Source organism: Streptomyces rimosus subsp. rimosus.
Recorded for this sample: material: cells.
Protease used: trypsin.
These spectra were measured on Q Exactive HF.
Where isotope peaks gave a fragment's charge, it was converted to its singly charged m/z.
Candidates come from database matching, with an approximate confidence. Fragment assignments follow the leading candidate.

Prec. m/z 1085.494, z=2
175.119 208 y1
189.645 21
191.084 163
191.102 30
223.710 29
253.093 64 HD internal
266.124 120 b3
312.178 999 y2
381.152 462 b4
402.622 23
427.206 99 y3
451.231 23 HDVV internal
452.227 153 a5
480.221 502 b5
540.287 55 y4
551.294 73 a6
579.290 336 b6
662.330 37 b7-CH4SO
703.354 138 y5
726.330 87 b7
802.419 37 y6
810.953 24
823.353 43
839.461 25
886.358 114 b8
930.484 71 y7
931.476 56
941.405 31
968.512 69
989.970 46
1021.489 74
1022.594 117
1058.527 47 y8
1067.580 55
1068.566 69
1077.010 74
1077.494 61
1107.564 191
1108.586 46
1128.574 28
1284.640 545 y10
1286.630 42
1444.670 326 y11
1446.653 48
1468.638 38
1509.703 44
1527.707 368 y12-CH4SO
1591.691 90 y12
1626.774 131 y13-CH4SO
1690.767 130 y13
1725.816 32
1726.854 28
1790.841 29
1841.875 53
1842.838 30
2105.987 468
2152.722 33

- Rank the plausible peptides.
  AGHDVVM[+15.9949]C[+57.0215]PEQQVYLDHR (very high)

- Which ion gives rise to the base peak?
  The ion at m/z 312.178 is y2, corresponding to the last 2 residues (HR), charge 1+.

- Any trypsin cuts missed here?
  It has none.

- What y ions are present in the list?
  y1, y2, y3, y4, y5, y6, y7, y8, y10, y11, y12 and y13.

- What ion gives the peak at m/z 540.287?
  What appears at m/z 540.287 is y4, namely the last 4 residues (LDHR), charge 1+.